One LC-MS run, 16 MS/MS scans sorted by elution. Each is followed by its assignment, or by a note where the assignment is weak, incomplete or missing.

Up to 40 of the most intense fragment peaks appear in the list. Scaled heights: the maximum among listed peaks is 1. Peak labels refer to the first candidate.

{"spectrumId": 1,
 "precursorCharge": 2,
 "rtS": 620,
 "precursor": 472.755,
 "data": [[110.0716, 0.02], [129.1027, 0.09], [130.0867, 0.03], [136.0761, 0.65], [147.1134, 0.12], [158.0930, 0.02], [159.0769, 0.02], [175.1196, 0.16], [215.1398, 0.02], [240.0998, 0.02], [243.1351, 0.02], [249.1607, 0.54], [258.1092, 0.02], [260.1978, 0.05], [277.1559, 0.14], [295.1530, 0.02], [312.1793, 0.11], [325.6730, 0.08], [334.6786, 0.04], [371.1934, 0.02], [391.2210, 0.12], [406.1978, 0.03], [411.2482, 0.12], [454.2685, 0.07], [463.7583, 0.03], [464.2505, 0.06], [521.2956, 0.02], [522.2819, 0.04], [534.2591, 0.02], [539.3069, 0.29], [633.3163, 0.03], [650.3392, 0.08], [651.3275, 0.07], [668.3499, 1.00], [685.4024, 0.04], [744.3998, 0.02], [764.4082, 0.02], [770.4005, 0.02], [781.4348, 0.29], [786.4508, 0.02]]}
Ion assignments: 175.1196 is y1 +R | 312.1793 is y2 +H | 411.2482 is y3 +V | 539.3069 is y4 +Q | 668.3499 is y5 +E | 334.6786 is y5(2+) | 781.4348 is y6 +L | 391.2210 is y6(2+) | 277.1559 is b2 +YL | 406.1978 is b3 +E | 534.2591 is b4 +Q | 158.0930 is y1-NH3 | 295.1530 is y2-NH3 | 521.2956 is y4-H2O | 522.2819 is y4-NH3 | 650.3392 is y5-H2O | 651.3275 is y5-NH3 | 325.6730 is y5-H2O(2+) | 764.4082 is y6-NH3 | 249.1607 is a2 | 215.1398 is int LE-CO | 240.0998 is int EQ-H2O | 243.1351 is int LE | 258.1092 is int EQ | 371.1934 is int LEQ | 110.0716 is immonium H | 136.0761 is immonium Y
Leading candidate: YLEQVHR 99%
Chemical formula: C42H65N13O12 | Observed mass: 943.495 Da

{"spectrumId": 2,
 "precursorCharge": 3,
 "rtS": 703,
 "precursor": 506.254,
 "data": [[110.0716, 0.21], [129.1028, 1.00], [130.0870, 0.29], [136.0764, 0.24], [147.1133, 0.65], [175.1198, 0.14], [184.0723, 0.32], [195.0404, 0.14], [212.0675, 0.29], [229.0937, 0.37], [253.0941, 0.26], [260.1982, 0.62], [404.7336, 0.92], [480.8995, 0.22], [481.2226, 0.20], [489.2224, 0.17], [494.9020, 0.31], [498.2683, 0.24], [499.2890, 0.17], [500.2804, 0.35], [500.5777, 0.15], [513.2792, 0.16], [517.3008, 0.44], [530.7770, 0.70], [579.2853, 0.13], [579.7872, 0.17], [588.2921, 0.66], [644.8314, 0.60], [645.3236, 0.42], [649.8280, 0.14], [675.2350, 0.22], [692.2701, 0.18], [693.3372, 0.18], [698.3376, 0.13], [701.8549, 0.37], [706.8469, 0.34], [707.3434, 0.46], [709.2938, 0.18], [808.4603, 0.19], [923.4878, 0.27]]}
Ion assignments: 147.1133 is y1 +K | 260.1982 is y2 +L | 517.3008 is y4 +QE | 808.4603 is y6 +YK | 404.7336 is y6(2+) | 923.4878 is y7 +D | 530.7770 is y8(2+) +H | 588.2921 is y9(2+) +D | 644.8314 is y10(2+) +L | 701.8549 is y11(2+) +N | 229.0937 is b2 +NN | 709.2938 is b6 | 129.1028 is y1-H2O | 130.0870 is y1-NH3 | 499.2890 is y4-H2O | 579.2853 is y9-H2O(2+) | 693.3372 is y11-NH3(2+) | 212.0675 is b2-NH3 | 692.2701 is b6-NH3 | 500.5777 is parent-NH3(3+) | 253.0941 is int DH | 110.0716 is immonium H | 136.0764 is immonium Y | 579.7872 is y9-H2O(2+) 13C
Leading candidate: NNLDHDYKQELK 99%
Chemical formula: C65H101N19O23 | Observed mass: 1515.740 Da

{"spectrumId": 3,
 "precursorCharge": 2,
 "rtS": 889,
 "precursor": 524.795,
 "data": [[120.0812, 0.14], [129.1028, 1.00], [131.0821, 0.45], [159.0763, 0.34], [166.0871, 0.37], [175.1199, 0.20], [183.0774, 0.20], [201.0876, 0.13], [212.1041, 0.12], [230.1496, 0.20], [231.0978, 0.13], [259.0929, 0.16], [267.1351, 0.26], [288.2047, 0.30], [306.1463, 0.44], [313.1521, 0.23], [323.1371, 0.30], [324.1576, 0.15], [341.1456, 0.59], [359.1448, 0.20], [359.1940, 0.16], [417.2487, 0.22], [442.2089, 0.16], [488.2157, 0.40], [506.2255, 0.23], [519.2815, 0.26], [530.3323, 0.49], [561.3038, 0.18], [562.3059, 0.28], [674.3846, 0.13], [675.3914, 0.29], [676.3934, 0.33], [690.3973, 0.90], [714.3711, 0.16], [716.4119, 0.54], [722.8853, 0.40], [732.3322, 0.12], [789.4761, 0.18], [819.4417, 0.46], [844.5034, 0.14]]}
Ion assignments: 175.1199 is y1 +R | 690.3973 is y6 | 819.4417 is y7 +E | 230.1496 is b2 +TK | 359.1940 is b3 +E | 120.0812 is immonium F
Leading candidate: TKEPLTGFR 90%
Chemical formula: C47H77N13O14 | Observed mass: 1047.575 Da
Probable co-eluting peptide: KNENKDKWIELR, charge 3, m/z 524.96; its peaks: 288.2047 is y2 | 417.2487 is y3 | 530.3323 is y4 | 716.4119 is y5 | 844.5034 is y6

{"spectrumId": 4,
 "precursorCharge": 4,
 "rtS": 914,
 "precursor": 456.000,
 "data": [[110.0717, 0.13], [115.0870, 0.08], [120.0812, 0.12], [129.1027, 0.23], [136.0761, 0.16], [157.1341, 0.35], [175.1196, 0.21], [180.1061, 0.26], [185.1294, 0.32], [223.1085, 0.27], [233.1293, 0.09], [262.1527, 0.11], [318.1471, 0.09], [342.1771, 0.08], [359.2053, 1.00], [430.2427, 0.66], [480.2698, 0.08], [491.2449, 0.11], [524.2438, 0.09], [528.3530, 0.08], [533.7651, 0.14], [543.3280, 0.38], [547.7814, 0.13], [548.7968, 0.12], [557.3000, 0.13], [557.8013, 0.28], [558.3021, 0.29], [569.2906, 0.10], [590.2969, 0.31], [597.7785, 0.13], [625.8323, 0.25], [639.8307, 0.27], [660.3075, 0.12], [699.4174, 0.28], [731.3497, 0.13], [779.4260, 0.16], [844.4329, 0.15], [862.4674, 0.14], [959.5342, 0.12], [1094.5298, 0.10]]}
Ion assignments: 175.1196 is y1 +R | 262.1527 is y2 +S | 359.2053 is y3 +P | 180.1061 is y3(2+) | 430.2427 is y4 +A | 543.3280 is y5 +I | 699.4174 is y7 +GV | 959.5342 is y9 +PY | 480.2698 is y9(2+) | 548.7968 is y10(2+) +H | 185.1294 is b2 +LA | 590.2969 is b11(2+) | 639.8307 is b12(2+) +V | 342.1771 is y3-NH3 | 844.4329 is b8-H2O | 157.1341 is a2 | 318.1471 is int PYG | 110.0717 is immonium H | 136.0761 is immonium Y
Leading candidate: LAADEPKHPYGVIAPSR 99%
Chemical formula: C82H129N23O24 | Observed mass: 1819.971 Da

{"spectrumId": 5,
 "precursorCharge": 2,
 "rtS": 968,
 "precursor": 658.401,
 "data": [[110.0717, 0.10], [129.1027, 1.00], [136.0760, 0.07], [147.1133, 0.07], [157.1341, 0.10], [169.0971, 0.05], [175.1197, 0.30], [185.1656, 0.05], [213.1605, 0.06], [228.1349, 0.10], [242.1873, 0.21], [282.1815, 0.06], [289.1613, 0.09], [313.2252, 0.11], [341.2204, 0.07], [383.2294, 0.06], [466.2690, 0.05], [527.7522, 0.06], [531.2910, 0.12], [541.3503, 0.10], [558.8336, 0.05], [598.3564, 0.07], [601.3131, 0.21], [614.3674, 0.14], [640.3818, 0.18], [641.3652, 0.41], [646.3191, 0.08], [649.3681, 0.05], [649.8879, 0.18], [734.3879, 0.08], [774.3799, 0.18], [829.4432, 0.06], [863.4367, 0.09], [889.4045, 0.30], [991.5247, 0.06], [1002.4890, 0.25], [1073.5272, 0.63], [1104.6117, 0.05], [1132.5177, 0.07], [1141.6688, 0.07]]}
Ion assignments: 175.1197 is y1 +R | 541.3503 is y4 +PLR | 558.8336 is y9(2+) | 1141.6688 is b10 | 649.8879 is parent-NH3(2+) | 136.0760 is immonium Y
Leading candidate: KAYVEAIPLRR 90%
Chemical formula: C60H102N18O15 | Observed mass: 1314.787 Da

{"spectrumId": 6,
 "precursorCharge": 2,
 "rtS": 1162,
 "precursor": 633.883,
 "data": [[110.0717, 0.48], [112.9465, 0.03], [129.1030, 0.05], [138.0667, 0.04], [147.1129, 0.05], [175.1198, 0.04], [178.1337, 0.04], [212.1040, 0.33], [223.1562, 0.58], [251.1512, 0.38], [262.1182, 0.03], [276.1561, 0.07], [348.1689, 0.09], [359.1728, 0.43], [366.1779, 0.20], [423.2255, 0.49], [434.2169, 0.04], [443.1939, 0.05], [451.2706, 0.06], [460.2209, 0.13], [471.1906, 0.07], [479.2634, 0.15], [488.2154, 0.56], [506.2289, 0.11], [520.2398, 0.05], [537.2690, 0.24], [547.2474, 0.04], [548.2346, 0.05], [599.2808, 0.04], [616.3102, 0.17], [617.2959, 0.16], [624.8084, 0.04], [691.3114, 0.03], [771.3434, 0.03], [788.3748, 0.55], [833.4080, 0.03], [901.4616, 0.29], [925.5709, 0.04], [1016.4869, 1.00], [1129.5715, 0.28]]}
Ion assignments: 175.1198 is y1 +R | 925.5709 is y8
Leading candidate: AAAGALEKLPVAR 60%
Observed mass: 1265.751 Da
Probable co-eluting peptide: HIDLPQEMQR, charge 2, m/z 633.82; its peaks: 251.1512 is b2 | 366.1779 is b3 | 434.2169 is y3 | 479.2634 is b4 | 788.3748 is y6 | 901.4616 is y7 | 1016.4869 is y8 | 1129.5715 is y9

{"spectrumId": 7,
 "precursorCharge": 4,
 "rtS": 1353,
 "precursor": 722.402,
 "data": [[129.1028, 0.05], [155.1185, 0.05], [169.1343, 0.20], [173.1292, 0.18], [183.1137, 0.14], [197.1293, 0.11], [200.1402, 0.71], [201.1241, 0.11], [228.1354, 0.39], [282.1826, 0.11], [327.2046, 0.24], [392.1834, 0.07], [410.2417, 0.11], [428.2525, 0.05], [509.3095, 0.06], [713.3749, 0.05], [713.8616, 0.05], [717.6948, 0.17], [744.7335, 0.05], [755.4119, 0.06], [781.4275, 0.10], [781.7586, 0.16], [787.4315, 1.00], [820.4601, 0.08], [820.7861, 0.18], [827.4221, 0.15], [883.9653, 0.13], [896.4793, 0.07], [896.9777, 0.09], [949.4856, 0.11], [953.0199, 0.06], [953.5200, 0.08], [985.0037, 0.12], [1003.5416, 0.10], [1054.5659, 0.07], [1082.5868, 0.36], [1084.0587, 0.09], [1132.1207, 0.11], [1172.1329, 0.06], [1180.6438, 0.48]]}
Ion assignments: 896.4793 is y14(2+) | 953.0199 is y15(2+) +L | 1003.5416 is y16(2+) +T | 1082.5868 is y18(2+) +GT | 1132.1207 is y19(2+) +V | 1180.6438 is y20(2+) +P | 787.4315 is y20(3+) | 820.4601 is y21(3+) +V | 228.1354 is b2 +NL | 327.2046 is b3 +V | 428.2525 is b4 +T | 781.4275 is b21(3+) | 129.1028 is y1-H2O | 1172.1329 is y20-NH3(2+) | 410.2417 is b4-H2O | 509.3095 is b5-H2O | 200.1402 is a2 | 169.1343 is int VP-CO | 173.1292 is int VT-CO | 183.1137 is int VT-H2O | 197.1293 is int VP | 201.1241 is int VT | 781.7586 is b21(3+) 13C | 896.9777 is y14(2+) 13C | 953.5200 is y15(2+) 13C
Leading candidate: NLVTVPVGTTLEEAKHHLHQHRIEK 90%
Chemical formula: C127H208N40O37 | Observed mass: 2885.579 Da

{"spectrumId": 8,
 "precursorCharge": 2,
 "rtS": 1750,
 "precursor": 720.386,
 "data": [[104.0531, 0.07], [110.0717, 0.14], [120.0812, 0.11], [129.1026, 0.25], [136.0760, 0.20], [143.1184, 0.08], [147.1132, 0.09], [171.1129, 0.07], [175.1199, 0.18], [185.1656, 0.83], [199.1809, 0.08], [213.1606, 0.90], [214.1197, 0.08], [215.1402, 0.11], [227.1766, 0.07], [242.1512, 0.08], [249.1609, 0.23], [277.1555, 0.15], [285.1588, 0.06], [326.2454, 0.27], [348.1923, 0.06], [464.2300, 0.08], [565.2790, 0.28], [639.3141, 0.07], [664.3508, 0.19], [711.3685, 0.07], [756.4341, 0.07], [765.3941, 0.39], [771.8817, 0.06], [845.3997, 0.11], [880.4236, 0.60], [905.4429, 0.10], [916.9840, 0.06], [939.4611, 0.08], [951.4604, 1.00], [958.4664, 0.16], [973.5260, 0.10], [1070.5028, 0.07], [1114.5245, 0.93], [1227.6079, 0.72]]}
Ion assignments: 175.1199 is y1 +R | 464.2300 is y4 +ASM | 565.2790 is y5 +T | 664.3508 is y6 +V | 765.3941 is y7 +T | 880.4236 is y8 +D | 951.4604 is y9 +A | 1114.5245 is y10 +Y | 1227.6079 is y11 +L | 213.1606 is b2 +VI | 326.2454 is b3 +L | 185.1656 is a2 | 199.1809 is int IL-CO | 227.1766 is int IL | 249.1609 is int LY-CO | 277.1555 is int LY | 348.1923 is int LYA | 104.0531 is immonium M | 136.0760 is immonium Y
Leading candidate: VILYADTVTASMR 99%
Chemical formula: C63H106N16O20S | Observed mass: 1438.757 Da

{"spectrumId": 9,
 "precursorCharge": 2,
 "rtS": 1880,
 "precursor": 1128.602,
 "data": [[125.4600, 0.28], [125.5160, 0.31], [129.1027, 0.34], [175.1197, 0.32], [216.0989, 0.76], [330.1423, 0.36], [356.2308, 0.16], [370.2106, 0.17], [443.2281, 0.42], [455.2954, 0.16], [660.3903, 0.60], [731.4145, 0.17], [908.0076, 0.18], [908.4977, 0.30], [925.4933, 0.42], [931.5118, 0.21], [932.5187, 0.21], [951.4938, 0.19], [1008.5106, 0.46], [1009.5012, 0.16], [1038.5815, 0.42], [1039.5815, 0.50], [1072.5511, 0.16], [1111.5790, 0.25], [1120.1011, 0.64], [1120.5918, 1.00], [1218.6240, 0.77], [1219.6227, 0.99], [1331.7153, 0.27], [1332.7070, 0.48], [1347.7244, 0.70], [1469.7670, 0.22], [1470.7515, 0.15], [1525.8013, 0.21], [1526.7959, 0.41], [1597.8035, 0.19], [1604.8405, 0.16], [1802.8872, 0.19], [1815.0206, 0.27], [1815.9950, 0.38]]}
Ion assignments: 175.1197 is y1 +R | 660.3903 is y5 | 931.5118 is y8 +GVD | 1218.6240 is y11 +GTE | 1331.7153 is y12 +I | 1525.8013 is y14 +GH | 356.2308 is b3 +LKN | 455.2954 is b4 +V | 731.4145 is b6 +FE | 925.4933 is b8 +GH | 1038.5815 is b9 +I | 1120.1011 is parent-NH3(2+) | 932.5187 is y8 13C | 1039.5815 is b9 13C | 1219.6227 is y11 13C
Leading candidate: LKNVFEGHIGTEGVDLMLQR 90%
Chemical formula: C99H162N28O30S | Observed mass: 2255.189 Da

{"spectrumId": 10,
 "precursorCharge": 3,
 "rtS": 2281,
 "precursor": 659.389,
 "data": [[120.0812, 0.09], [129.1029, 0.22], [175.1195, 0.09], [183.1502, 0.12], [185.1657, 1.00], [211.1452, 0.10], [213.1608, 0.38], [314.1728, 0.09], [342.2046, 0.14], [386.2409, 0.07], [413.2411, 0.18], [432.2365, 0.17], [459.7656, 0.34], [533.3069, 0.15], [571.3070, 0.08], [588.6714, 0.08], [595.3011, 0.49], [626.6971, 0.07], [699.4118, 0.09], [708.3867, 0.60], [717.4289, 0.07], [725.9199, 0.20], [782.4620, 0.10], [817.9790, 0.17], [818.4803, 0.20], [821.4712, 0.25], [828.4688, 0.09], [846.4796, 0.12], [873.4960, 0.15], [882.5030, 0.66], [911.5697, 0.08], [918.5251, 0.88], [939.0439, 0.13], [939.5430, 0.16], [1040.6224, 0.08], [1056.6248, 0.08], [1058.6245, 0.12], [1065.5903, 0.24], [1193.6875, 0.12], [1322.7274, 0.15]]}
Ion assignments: 175.1195 is y1 +R | 432.2365 is y3 +WA | 595.3011 is y4 +Y | 708.3867 is y5 +L | 821.4712 is y6 +L | 918.5251 is y7 +P | 459.7656 is y7(2+) | 1065.5903 is y8 +F | 1193.6875 is y9 +K | 1322.7274 is y10 +E | 725.9199 is y11(2+) +K | 782.4620 is y12(2+) +I | 817.9790 is y13(2+) +A | 882.5030 is y14(2+) +E | 588.6714 is y14(3+) | 939.0439 is y15(2+) +I | 213.1608 is b2 +VI | 342.2046 is b3 +E | 413.2411 is b4 +A | 911.5697 is b8 | 1058.6245 is b9 +F | 873.4960 is y14-H2O(2+) | 1040.6224 is b9-H2O | 185.1657 is a2 | 183.1502 is int PL-CO | 211.1452 is int PL | 314.1728 is int IEA | 386.2409 is int KEK | 533.3069 is int KEKF | 120.0812 is immonium F | 818.4803 is y13(2+) 13C | 939.5430 is y15(2+) 13C
Leading candidate: VIEAIKEKFPLLYWAR 99%
Chemical formula: C97H150N22O22 | Observed mass: 1975.145 Da

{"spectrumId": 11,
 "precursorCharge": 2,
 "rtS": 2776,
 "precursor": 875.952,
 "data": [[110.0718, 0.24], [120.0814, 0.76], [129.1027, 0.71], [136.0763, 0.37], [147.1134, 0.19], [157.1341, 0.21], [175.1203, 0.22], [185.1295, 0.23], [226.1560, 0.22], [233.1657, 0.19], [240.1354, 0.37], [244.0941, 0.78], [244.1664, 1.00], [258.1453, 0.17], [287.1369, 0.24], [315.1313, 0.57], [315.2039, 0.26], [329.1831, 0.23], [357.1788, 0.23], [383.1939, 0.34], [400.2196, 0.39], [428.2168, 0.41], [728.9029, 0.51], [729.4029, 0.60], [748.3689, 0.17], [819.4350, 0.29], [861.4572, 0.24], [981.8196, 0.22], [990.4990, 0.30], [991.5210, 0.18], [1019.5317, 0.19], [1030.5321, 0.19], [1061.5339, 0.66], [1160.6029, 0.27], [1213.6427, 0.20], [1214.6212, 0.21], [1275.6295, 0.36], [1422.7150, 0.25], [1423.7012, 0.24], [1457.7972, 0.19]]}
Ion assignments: 175.1203 is y1 +R | 748.3689 is y6 | 861.4572 is y7 +L | 990.4990 is y8 +E | 1061.5339 is y9 +A | 1160.6029 is y10 +V | 1275.6295 is y11 +D | 258.1453 is b3 +GTV | 329.1831 is b4 +A | 240.1354 is b3-H2O | 120.0814 is immonium F
Leading candidate: GTVAFDVAELDDMVLR 90%
Chemical formula: C76H123N19O26S | Observed mass: 1749.889 Da

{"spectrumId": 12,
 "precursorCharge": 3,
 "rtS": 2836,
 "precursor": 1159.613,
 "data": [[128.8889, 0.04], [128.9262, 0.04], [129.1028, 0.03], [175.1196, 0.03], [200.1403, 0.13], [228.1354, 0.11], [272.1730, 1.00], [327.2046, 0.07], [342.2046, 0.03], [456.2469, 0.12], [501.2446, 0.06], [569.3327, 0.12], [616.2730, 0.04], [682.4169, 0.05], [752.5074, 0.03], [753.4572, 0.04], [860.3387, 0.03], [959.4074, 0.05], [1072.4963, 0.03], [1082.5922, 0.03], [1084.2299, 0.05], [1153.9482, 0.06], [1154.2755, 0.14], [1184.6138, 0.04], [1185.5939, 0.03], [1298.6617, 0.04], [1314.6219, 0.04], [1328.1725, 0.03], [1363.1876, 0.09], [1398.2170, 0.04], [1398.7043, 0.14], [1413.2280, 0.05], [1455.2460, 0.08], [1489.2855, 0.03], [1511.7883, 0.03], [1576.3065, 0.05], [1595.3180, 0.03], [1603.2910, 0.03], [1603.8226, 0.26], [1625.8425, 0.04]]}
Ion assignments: 175.1196 is y1 +R | 272.1730 is y2 +P | 501.2446 is y5 +GGD | 616.2730 is y6 +D | 860.3387 is y8 +ED | 959.4074 is y9 +V | 1072.4963 is y10 +I | 1314.6219 is y12 +EL | 228.1354 is b2 +NI | 327.2046 is b3 +V | 456.2469 is b4 +E | 569.3327 is b5 +L | 682.4169 is b6 +L | 753.4572 is b7 +A | 200.1403 is a2 | 342.2046 is int IVE
Leading candidate: NIVELLAEEVNKAGGINGNKVELIVEDDGGDPR 90%
Chemical formula: C148H246N42O54 | Observed mass: 3475.817 Da

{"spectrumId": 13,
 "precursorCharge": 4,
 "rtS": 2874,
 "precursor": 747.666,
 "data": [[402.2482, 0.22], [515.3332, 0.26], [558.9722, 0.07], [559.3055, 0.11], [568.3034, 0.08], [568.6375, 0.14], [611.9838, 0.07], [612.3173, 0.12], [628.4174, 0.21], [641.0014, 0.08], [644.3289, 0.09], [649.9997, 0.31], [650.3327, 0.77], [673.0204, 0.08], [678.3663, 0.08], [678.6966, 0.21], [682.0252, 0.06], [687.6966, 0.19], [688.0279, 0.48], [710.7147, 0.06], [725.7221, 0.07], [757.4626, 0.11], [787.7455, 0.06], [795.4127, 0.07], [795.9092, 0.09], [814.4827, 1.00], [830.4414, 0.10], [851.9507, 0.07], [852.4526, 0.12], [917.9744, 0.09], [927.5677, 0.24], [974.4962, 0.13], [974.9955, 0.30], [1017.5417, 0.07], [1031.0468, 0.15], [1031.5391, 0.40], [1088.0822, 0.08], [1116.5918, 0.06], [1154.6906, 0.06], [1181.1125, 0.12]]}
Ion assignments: 402.2482 is y3 +INR | 515.3332 is y4 +I | 628.4174 is y5 +L | 757.4626 is y6 +E | 814.4827 is y7 +G | 927.5677 is y8 +I | 1154.6906 is y10 +NL | 830.4414 is b8 | 795.4127 is b14(2+) | 851.9507 is b15(2+) +L | 568.3034 is b15(3+) | 611.9838 is b16(3+) +M | 974.4962 is b17(2+) +N | 649.9997 is b17(3+) | 687.6966 is b18(3+) +L | 568.6375 is b15(3+) 13C | 612.3173 is b16(3+) 13C | 795.9092 is b14(2+) 13C | 852.4526 is b15(2+) 13C
Leading candidate: ASSTIRVDHEKLDHLMNLIGELIINR 90%
Chemical formula: C129H219N39O40S | Observed mass: 2986.635 Da

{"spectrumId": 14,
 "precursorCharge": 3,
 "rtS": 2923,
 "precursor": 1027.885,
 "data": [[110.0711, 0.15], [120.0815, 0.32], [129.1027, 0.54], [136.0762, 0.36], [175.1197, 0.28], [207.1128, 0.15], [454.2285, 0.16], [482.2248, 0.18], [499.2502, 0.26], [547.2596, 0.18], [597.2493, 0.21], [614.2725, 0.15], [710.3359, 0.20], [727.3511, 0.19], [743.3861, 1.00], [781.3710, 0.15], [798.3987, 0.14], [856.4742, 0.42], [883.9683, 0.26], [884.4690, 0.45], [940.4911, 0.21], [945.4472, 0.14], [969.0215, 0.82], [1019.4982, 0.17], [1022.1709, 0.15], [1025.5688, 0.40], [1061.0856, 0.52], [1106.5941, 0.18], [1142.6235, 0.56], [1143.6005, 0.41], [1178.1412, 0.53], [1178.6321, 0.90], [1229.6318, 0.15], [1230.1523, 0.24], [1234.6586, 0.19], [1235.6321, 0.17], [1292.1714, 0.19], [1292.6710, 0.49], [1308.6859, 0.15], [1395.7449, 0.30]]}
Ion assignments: 175.1197 is y1 +R | 547.2596 is y4 +GWE | 743.3861 is y6 +PV | 856.4742 is y7 +L | 1106.5941 is y9 +HL | 1308.6859 is y11 +TT | 1395.7449 is y12 +S | 883.9683 is y16(2+) | 940.4911 is y17(2+) +I | 969.0215 is y18(2+) +G | 1025.5688 is y19(2+) +I | 1061.0856 is y20(2+) +A | 1142.6235 is y21(2+) +Y | 1178.1412 is y22(2+) +A | 1234.6586 is y23(2+) +I | 1292.1714 is y24(2+) +D | 499.2502 is b5 | 614.2725 is b6 +D | 727.3511 is b7 +I | 798.3987 is b8 +A | 482.2248 is b5-NH3 | 597.2493 is b6-NH3 | 710.3359 is b7-NH3 | 781.3710 is b8-NH3 | 129.1027 is a2 | 110.0711 is immonium H | 136.0762 is immonium Y | 884.4690 is y16(2+) 13C | 1292.6710 is y24(2+) 13C
Leading candidate: GVDNLDIAYAIGIGSQVSTTHLLPVGWER 90%
Chemical formula: C138H217N37O43 | Observed mass: 3080.633 Da

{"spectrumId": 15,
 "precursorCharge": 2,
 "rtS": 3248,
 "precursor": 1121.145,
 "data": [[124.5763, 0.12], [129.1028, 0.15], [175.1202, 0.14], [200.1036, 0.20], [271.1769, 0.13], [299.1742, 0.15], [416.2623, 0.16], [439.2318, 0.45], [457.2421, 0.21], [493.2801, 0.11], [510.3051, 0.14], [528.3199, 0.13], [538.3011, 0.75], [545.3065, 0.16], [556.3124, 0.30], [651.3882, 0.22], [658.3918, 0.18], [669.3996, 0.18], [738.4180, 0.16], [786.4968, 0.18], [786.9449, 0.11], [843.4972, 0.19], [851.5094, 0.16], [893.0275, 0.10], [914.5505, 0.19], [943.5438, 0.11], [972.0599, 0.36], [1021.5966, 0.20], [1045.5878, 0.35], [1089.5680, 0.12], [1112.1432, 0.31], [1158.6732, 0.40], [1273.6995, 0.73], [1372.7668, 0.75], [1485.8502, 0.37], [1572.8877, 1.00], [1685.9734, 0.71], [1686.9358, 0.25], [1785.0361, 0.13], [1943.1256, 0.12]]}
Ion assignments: 175.1202 is y1 +R | 416.2623 is y3 +LQ | 545.3065 is y4 +E | 658.3918 is y5 +L | 786.4968 is y6 +K | 914.5505 is y7 +Q | 1045.5878 is y8 +M | 1158.6732 is y9 +I | 1273.6995 is y10 +D | 1372.7668 is y11 +V | 1485.8502 is y12 +L | 1572.8877 is y13 +S | 786.9449 is y13(2+) | 1685.9734 is y14 +I | 843.4972 is y14(2+) | 1785.0361 is y15 +V | 893.0275 is y15(2+) | 943.5438 is y16(2+) +T | 1943.1256 is y17 +G | 972.0599 is y17(2+) | 1021.5966 is y18(2+) +V | 200.1036 is b3 +AGA | 299.1742 is b4 +V | 457.2421 is b6 +GT | 556.3124 is b7 +V | 669.3996 is b8 +I | 439.2318 is b6-H2O | 538.3011 is b7-H2O | 651.3882 is b8-H2O | 738.4180 is b9-H2O | 851.5094 is b10-H2O | 271.1769 is a4 | 528.3199 is a7 | 1112.1432 is parent-H2O(2+)
Leading candidate: AGAVGTVISLVDIMQKLELQR 99%
Chemical formula: C98H173N27O30S | Observed mass: 2240.275 Da

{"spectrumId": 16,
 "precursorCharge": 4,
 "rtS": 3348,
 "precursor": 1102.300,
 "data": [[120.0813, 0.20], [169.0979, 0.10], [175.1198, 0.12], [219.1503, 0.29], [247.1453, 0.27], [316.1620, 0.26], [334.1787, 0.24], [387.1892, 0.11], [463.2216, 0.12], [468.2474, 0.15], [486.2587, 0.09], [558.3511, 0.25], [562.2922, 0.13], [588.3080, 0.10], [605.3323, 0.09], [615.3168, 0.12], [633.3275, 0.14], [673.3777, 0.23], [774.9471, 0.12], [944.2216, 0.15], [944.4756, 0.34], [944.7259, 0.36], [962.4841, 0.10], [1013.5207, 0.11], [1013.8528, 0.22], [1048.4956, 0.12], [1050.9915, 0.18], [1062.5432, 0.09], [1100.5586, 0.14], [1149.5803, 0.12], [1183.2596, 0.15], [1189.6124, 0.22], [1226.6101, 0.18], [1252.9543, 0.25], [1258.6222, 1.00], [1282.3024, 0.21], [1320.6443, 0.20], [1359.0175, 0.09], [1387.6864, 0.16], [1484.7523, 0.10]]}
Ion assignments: 175.1198 is y1 +R | 558.3511 is y5 | 673.3777 is y6 +D | 774.9471 is y14(2+) | 1189.6124 is y22(2+) | 1013.5207 is y28(3+) | 1062.5432 is y29(3+) +F | 1100.5586 is y30(3+) +N | 1149.5803 is y31(3+) +F | 1183.2596 is y32(3+) +T | 1258.6222 is y34(3+) +PE | 1282.3024 is y35(3+) +A | 1320.6443 is y36(3+) +D | 247.1453 is b2 +VF | 334.1787 is b3 +S | 562.2922 is b5 +LD | 633.3275 is b6 +A | 615.3168 is b6-H2O | 219.1503 is a2 | 605.3323 is a6 | 169.0979 is int AP | 387.1892 is int SLDA | 463.2216 is int FSLD | 120.0813 is immonium F | 1013.8528 is y28(3+) 13C
Leading candidate: VFSLDAPETFNFAFDVLDAMANETPDRLAIAHVDDAGVRR 90%
Chemical formula: C195H297N53O62S | Observed mass: 4405.171 Da

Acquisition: The study covers Nitratidesulfovibrio vulgaris str. Hildenborough and Methanococcus maripaludis S2. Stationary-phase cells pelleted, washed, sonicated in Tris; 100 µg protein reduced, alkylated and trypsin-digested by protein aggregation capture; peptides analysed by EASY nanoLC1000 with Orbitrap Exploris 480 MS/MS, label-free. Cleavage enzyme: trypsin. Instrument used: Orbitrap Exploris 480. Fragmentation used: HCD.